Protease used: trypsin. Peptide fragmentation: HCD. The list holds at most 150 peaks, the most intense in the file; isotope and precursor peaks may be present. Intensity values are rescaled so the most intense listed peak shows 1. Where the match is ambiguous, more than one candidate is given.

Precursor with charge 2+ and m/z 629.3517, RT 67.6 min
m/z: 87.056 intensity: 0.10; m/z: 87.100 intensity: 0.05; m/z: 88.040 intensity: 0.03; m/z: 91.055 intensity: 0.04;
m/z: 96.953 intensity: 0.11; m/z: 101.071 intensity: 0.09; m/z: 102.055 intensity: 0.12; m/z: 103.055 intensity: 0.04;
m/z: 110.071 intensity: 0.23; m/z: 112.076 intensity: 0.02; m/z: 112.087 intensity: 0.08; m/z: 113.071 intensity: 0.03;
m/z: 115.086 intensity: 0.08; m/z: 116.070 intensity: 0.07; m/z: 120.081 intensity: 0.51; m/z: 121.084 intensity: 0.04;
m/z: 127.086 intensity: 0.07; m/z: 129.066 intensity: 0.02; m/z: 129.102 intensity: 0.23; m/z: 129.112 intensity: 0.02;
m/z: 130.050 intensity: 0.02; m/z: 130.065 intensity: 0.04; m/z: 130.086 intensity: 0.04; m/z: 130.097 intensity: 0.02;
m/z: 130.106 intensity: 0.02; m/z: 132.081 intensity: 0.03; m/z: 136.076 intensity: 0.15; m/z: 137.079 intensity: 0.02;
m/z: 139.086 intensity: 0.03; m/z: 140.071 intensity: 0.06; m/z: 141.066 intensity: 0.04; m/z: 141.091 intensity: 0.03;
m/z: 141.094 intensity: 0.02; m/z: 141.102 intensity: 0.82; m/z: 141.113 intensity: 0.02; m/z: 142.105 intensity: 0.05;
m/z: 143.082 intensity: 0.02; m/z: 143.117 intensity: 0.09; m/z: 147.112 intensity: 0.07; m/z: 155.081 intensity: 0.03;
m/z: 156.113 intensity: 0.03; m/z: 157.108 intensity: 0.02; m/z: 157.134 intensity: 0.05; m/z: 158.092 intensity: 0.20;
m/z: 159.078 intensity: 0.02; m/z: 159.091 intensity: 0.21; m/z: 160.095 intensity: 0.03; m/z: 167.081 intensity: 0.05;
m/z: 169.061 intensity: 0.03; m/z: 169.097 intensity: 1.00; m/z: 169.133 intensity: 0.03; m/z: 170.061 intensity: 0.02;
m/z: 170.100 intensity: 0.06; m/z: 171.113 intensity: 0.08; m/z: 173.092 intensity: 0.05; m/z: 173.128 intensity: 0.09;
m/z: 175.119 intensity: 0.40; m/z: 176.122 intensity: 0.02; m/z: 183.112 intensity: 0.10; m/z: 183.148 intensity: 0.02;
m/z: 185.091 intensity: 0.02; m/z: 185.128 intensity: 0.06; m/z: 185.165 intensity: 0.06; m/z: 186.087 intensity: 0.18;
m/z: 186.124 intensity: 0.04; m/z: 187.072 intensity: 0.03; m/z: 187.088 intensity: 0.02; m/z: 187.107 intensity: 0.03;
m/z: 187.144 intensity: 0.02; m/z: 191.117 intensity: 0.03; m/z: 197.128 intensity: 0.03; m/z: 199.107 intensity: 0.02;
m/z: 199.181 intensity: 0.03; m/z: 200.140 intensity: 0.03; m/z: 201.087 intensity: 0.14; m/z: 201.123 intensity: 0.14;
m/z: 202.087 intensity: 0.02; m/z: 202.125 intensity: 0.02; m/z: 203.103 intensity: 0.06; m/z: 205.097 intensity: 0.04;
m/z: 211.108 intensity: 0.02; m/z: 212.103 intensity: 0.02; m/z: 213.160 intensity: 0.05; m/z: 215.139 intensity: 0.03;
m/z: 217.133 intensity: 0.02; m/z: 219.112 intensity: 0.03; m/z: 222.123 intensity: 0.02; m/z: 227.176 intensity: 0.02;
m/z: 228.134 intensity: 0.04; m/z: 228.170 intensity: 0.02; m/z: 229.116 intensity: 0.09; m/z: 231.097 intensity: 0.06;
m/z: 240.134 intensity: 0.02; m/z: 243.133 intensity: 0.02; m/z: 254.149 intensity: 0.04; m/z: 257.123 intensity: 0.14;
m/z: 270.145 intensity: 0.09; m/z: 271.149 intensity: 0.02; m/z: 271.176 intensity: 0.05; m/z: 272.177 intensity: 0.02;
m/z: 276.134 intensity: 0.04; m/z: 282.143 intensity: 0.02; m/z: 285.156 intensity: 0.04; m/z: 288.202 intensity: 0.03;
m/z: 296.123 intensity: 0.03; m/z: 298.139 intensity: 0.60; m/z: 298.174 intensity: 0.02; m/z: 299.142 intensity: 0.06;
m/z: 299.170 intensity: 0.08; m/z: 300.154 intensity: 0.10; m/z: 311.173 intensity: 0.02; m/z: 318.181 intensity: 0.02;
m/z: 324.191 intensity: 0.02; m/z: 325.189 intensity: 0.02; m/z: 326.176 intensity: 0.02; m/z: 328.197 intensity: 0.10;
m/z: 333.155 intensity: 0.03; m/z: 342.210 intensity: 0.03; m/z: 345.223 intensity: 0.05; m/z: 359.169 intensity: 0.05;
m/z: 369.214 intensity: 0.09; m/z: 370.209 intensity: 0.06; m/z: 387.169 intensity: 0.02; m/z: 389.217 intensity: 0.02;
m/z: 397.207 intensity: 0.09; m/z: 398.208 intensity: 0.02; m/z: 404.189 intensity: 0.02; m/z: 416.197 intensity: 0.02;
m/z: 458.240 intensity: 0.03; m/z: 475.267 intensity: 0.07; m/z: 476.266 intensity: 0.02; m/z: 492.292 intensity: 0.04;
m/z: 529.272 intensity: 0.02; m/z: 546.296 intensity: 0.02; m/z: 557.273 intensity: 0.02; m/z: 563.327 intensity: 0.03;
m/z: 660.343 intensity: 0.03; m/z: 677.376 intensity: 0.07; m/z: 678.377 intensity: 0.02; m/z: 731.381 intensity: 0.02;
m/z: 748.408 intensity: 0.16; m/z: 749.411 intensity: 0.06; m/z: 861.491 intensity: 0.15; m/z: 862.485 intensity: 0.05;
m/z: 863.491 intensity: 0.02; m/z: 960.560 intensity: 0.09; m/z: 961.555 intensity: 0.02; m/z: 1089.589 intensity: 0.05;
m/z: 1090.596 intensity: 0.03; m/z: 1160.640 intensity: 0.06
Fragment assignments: y1 = 175.119 | y2 = 288.202 | y3 = 345.223 | y4 = 492.292 | y5 = 563.327 | y6 = 677.376 | y7 = 748.408 | y8 = 861.491 | y9 = 960.560 | y11 = 1160.640 | b2 = 169.097 | b3 = 298.139 | b4 = 397.207 | y1-H2O = 157.108 | y1-NH3 = 158.092 | y2-NH3 = 271.176 | y3-NH3 = 328.197 | y4-NH3 = 475.267 | y6-NH3 = 660.343 | y7-NH3 = 731.381 | a2 = 141.102 | a3 = 270.145 | a4 = 369.214 | int GL-CO = 143.117 | int LA-CO = 157.134 | int GL = 171.113 | int AE-CO = 173.092 | int LA = 185.128 | int VL-CO = 185.165 | int AN = 186.087 | int AF-CO = 191.117 | int AE = 201.087 | int EV-CO = 201.123 | int FG = 205.097 | int EV-H2O = 211.108 | int VL = 213.160 | int AF = 219.112 | int EV = 229.116 | int ANA = 257.123 | int AFG = 276.134 | int AEV-H2O = 282.143 | int LAN = 299.170 | int AEV = 300.154 | int FGL = 318.181 | int NAF = 333.155 | int LANA = 370.209 | int AFGL = 389.217 | int ANAF = 404.189 | imm. N = 87.056 | imm. E = 102.055 | imm. R-NH3 = 112.087 | imm. F = 120.081 | imm. R = 129.112 | imm. F isotope = 121.084 | a2 isotope = 142.105 | b2 isotope = 170.100 | y1 isotope = 176.122 | int AN isotope = 187.088 | int EV-CO isotope = 202.125 | a3 isotope = 271.149 | y2-NH3 isotope = 272.177 | b3 isotope = 299.142 | b4 isotope = 398.208 | y6 isotope = 678.377 | y7 isotope = 749.411 | y9 isotope = 961.555
Possible peptides: {"PAEVLANAFGLR": "99%"}
Molecular formula: C57H92N16O16; Calculated mass: 1256.6877 Da; Precursor error: +0.9 ppm; Share of listed intensity explained: 67%; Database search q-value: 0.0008; Residues the ladder does not order: none